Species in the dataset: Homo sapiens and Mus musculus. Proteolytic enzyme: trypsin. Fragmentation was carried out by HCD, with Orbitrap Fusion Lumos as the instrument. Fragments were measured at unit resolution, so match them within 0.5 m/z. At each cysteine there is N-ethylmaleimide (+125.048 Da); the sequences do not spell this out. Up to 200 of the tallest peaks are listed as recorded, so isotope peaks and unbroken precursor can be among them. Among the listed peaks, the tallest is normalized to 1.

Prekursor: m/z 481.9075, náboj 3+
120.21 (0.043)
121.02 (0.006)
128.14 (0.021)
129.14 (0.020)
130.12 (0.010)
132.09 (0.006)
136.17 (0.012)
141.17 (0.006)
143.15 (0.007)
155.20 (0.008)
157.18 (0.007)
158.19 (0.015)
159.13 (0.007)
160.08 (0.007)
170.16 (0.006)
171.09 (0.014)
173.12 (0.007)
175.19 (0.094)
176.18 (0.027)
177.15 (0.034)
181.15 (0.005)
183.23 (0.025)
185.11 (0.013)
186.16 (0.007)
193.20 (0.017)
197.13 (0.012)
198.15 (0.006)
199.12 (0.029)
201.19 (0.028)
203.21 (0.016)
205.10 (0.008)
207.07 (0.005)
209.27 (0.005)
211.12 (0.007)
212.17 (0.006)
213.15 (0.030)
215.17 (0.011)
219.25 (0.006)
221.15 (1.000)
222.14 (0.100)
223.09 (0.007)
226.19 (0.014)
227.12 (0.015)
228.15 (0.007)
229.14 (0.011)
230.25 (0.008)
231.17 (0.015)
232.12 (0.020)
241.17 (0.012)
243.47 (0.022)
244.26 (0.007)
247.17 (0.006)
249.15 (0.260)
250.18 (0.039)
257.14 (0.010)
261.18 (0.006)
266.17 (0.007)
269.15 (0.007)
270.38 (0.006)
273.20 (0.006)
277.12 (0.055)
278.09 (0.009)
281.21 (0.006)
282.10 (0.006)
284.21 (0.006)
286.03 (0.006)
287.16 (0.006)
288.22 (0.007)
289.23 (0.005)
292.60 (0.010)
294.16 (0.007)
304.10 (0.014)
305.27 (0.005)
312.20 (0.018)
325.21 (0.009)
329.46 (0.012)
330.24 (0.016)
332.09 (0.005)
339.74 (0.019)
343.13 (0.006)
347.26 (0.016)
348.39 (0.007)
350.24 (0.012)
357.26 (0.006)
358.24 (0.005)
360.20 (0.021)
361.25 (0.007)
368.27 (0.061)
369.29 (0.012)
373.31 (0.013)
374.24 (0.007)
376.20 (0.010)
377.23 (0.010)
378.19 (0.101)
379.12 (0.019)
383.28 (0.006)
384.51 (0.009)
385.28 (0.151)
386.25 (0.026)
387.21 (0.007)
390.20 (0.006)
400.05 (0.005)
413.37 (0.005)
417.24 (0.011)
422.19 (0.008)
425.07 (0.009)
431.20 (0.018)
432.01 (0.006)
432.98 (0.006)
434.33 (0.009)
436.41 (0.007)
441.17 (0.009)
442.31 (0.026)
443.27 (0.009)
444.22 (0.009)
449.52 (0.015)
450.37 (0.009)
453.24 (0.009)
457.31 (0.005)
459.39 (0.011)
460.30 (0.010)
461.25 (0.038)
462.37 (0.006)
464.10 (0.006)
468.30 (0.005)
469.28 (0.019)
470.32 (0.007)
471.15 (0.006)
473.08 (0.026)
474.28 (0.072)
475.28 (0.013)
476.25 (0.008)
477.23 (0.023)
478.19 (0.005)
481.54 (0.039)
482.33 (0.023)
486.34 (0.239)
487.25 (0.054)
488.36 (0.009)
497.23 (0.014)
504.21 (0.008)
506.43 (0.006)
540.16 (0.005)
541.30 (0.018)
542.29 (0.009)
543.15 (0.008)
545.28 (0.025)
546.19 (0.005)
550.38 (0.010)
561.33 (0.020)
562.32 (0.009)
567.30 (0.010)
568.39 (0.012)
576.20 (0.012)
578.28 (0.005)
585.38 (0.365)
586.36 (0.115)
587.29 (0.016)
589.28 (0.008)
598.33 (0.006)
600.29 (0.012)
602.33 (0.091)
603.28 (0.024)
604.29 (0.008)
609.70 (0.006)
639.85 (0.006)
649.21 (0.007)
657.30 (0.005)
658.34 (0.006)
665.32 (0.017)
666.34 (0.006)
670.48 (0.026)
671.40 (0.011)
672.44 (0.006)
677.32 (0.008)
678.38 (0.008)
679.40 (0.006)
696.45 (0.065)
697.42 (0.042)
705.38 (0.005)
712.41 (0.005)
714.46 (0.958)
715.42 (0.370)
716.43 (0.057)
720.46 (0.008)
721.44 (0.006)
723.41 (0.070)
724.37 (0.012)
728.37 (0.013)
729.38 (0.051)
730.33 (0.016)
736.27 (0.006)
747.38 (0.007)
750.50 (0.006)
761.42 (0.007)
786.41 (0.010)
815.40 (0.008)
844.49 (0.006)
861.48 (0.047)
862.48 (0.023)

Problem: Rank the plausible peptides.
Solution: M[Oxidation]GPAMGPALGAGIER, probability 0.90 / LAAENTENESLPR, probability 0.05

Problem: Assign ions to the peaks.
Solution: 175.19 (y1 +R) | 474.28 (y4 +GIE) | 545.28 (y5 +A) | 602.33 (y6 +G) | 442.31 (y9(2+) +PAL) | 561.33 (b6) | 729.38 (b8 +PA) | 585.38 (y6-NH3) | 177.15 (a2) | 475.28 (y4 iso1) | 546.19 (y5 iso1) | 562.32 (b6 iso1) | 586.36 (y6-NH3 iso1) | 603.28 (y6 iso1) | 730.33 (b8 iso1)

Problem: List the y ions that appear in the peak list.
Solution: y1, y4, y5, y6 and y9.

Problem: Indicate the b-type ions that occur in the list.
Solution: b6 and b8.

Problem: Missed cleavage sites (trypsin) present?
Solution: None were missed.

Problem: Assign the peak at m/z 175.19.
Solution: For m/z 175.19, the assignment is y1: the last residue (R), charge 1+.